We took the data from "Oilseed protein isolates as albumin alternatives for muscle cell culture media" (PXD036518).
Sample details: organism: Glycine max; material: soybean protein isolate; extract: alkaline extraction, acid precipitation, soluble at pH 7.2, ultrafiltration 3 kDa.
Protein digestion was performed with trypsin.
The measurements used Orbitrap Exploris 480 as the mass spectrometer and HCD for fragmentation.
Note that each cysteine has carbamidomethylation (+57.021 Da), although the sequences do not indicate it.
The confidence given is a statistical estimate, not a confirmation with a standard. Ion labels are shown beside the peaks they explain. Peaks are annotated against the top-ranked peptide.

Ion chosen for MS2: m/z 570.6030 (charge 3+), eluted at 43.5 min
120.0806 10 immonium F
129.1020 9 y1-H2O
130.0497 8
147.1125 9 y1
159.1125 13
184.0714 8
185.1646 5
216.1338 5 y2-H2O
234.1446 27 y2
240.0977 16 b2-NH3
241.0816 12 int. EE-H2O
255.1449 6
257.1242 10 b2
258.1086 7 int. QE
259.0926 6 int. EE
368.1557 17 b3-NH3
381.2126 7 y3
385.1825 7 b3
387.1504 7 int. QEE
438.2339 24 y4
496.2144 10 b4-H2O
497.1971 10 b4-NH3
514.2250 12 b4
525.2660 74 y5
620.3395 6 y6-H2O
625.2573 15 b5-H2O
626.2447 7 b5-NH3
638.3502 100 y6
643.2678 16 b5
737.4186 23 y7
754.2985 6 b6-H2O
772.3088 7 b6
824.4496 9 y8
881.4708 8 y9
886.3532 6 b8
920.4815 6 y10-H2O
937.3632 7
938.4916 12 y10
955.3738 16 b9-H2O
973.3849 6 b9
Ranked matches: {"QQQEEEGGSVLSGFSK": "very high, 99%"}
PTMs: none; Chemical formula: C71H112N20O29; Monoisotopic mass: 1708.7904 Da; Precursor mass error: -1.9 ppm; Share of listed intensity explained: 92%; Backbone bonds with an ion: 14 of 15; Protein: Cupin type-1 domain-containing protein (GLYMA_13G123500, A0A0R0GMV1); Residues: 219-234; Organism: Glycine max; Cleavage: one end was not made by the enzyme; Order not shown by the fragments: none